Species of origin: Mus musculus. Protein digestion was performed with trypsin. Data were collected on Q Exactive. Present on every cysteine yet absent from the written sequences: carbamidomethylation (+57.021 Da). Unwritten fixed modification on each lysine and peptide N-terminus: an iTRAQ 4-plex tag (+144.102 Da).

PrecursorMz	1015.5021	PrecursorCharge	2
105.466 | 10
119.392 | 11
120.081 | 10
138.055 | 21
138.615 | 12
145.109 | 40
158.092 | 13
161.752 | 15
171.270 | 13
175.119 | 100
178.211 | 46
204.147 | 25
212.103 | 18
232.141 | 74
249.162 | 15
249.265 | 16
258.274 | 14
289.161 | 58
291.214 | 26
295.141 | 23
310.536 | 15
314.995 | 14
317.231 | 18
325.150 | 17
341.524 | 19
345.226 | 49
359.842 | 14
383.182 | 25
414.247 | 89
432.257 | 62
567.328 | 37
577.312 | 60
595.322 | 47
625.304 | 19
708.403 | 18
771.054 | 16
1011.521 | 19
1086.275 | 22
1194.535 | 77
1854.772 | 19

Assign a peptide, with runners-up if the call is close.
SISYIQPNTVCFWDR
Match probability: 0.99

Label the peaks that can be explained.
imm(F) at 120.081; intact tag at 145.109; y1-17 at 158.092; y1 at 175.119; a1 at 204.147; PN internal at 212.103; b1 at 232.141; a2 at 317.231; b2 at 345.226; b3-18 at 414.247; b3 at 432.257; a4 at 567.328; b4-18 at 577.312; b4 at 595.322; b5 at 708.403; y9 at 1194.535

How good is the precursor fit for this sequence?
Against the calculated m/z of 1015.4997, the error is +2.3 ppm.

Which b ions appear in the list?
b1, b2, b3, b4 and b5.

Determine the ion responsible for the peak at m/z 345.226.
The peak at m/z 345.226 comes from b2, that is, the first 2 residues (SI), charge 1+.

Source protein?
Myeloid-associated differentiation marker (Myadm, O35682), residues 276 to 290.